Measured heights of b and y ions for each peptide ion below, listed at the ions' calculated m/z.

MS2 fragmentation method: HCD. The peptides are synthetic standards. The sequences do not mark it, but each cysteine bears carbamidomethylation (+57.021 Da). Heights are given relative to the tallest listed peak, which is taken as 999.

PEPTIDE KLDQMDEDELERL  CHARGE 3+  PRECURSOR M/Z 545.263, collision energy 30
132.102	70	y1
242.186	70	b2
265.668	110	y4++
288.203	260	y2
357.213	120	b3
366.173	40	b6++
387.703	20	y6++
417.246	999	y3
485.272	260	b4
488.208	30	b8++
530.330	989	y4
552.729	10	b9++
616.312	210	b5
659.372	430	y5
731.339	390	b6
751.843	40	b12++
774.399	390	y6
860.382	140	b7
903.442	110	y7
975.409	240	b8
1018.469	60	y8
1104.451	150	b9

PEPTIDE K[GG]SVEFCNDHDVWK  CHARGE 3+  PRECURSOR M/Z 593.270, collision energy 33
147.113	929	y1
330.177	210	b2
333.192	789	y2
342.677	210	y5++
400.190	70	y6++
429.246	270	b3
432.261	360	y3
457.212	80	y7++
537.227	320	y8++
547.287	430	y4
558.288	370	b4
610.761	889	y9++
673.775	629	b10++
675.283	669	y10++
684.346	519	y5
705.357	220	b5
723.309	220	b11++
724.817	829	y11++
768.333	999	y12++
799.373	260	y6
913.416	569	y7
1073.447	679	y8
1220.515	450	y9
1349.558	190	y10

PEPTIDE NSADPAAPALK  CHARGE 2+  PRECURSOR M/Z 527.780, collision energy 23
147.113	30	y1
202.082	490	b2
273.119	190	b3
334.211	170	y7++
388.146	470	b4
391.724	50	y8++
428.287	170	y4
470.759	40	y10++
499.324	40	y5
556.236	10	b6
570.361	40	y6
627.273	60	b7
667.414	999	y7
782.441	460	y8
853.478	330	y9
908.447	10	b10
940.510	20	y10

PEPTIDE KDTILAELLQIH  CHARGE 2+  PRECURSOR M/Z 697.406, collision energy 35
156.077	999	y1
244.129	300	b2
269.161	360	y2
345.177	100	b3
397.219	140	y3
442.758	20	b8++
458.261	100	b4
510.303	170	y4
571.345	90	b5
623.388	140	y5
642.382	70	b6
752.430	110	y6
771.425	120	b7
823.467	240	y7
884.509	180	b8
936.551	210	y8
997.593	140	b9
1049.635	40	y9
1125.651	110	b10
1150.683	50	y10
1238.735	40	b11
1265.710	40	y11

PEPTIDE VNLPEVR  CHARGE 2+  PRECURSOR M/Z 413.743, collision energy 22
175.119	30	y1
214.119	719	b2
250.645	50	y4++
274.187	80	y2
307.187	70	y5++
327.203	130	b3
403.230	70	y3
500.283	999	y4
613.367	410	y5
727.410	200	y6

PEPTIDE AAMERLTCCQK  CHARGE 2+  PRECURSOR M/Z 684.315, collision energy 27
143.081	169	b2
147.113	661	y1
274.122	130	b3
275.171	402	y2
403.165	104	b4
435.202	480	y3
467.218	182	b8++
483.236	558	y7++
547.233	169	b9++
547.758	182	y8++
559.266	324	b5
595.233	661	y4
611.262	208	b10++
613.278	753	y9++
648.797	350	y10++
672.350	337	b6
696.280	402	y5
773.397	999	b7
809.364	285	y6
933.428	791	b8
965.466	143	y7
1093.459	947	b9
1221.517	934	b10
1225.549	208	y9

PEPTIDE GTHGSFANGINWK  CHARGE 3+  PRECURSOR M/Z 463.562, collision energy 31
147.113	180	y1
159.076	10	b2
280.663	10	y4++
294.132	30	b6++
296.135	110	b3
329.651	30	b7++
333.192	440	y2
353.157	100	b4
366.195	10	y6++
386.672	20	b8++
415.183	30	b9++
440.189	210	b5
447.235	999	y3
560.319	150	y4
587.257	400	b6
617.341	579	y5
658.294	340	b7
731.383	360	y6
772.337	20	b8
802.421	30	y7
829.359	120	b9

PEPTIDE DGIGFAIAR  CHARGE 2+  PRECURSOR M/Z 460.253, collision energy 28
173.056	30	b2
175.119	20	y1
246.156	30	y2
286.140	60	b3
343.161	30	b4
359.240	50	y3
374.229	10	y7++
430.277	180	y4
577.346	160	y5
634.367	999	y6
747.451	20	y7

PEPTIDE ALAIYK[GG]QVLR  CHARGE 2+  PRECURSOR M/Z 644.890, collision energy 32
175.119	130	y1
185.128	400	b2
256.166	460	b3
288.203	100	y2
369.250	60	b4
379.238	20	y5++
387.271	70	y3
460.769	210	y6++
515.330	190	y4
517.311	130	y7++
552.830	70	y8++
757.468	380	y5
774.451	20	b6
902.509	20	b7
920.531	999	y6
1001.578	10	b8
1033.615	350	y7
1104.652	440	y8
1217.736	10	y9